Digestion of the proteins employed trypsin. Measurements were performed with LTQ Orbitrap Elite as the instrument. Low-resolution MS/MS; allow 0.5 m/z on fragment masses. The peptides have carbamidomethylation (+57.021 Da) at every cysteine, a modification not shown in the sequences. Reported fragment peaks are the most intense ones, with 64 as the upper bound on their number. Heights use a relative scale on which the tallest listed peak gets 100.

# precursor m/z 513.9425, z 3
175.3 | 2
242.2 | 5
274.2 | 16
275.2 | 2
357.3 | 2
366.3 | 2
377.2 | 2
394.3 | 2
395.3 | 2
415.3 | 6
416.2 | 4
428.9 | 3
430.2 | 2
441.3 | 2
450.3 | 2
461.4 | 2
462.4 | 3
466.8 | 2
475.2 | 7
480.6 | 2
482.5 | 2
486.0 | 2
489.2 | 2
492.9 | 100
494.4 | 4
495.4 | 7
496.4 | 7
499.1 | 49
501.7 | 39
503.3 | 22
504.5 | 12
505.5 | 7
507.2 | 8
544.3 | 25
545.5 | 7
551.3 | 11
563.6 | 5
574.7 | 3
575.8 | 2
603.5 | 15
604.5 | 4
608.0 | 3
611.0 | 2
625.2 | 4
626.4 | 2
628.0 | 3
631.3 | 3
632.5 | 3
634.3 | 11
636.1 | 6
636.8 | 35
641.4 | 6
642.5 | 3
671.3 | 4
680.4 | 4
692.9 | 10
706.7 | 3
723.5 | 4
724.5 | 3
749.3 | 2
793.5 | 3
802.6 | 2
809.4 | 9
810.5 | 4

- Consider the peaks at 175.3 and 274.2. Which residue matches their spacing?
  A difference of 98.9 is observed; it matches valine (V), residue mass 99.1.

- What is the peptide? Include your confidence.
  REEEPPAKVTEVR - confident

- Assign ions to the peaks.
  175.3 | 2 y1
242.2 | 5 n/a
274.2 | 16 y2
275.2 | 2 n/a
357.3 | 2 n/a
366.3 | 2 n/a
377.2 | 2 n/a
394.3 | 2 n/a
395.3 | 2 n/a
415.3 | 6 b3
416.2 | 4 n/a
428.9 | 3 n/a
430.2 | 2 n/a
441.3 | 2 n/a
450.3 | 2 n/a
461.4 | 2 n/a
462.4 | 3 n/a
466.8 | 2 n/a
475.2 | 7 n/a
480.6 | 2 n/a
482.5 | 2 n/a
486.0 | 2 n/a
489.2 | 2 n/a
492.9 | 100 n/a
494.4 | 4 n/a
495.4 | 7 n/a
496.4 | 7 n/a
499.1 | 49 y9++
501.7 | 39 n/a
503.3 | 22 n/a
504.5 | 12 n/a
505.5 | 7 n/a
507.2 | 8 n/a
544.3 | 25 b4
545.5 | 7 b4 isotope
551.3 | 11 n/a
563.6 | 5 n/a
574.7 | 3 n/a
575.8 | 2 n/a
603.5 | 15 y5
604.5 | 4 y5 isotope
608.0 | 3 n/a
611.0 | 2 n/a
625.2 | 4 n/a
626.4 | 2 n/a
628.0 | 3 y11++
631.3 | 3 n/a
632.5 | 3 n/a
634.3 | 11 n/a
636.1 | 6 n/a
636.8 | 35 n/a
641.4 | 6 b5
642.5 | 3 b5 isotope
671.3 | 4 n/a
680.4 | 4 n/a
692.9 | 10 n/a
706.7 | 3 n/a
723.5 | 4 n/a
724.5 | 3 n/a
749.3 | 2 n/a
793.5 | 3 n/a
802.6 | 2 y7
809.4 | 9 b7
810.5 | 4 b7 isotope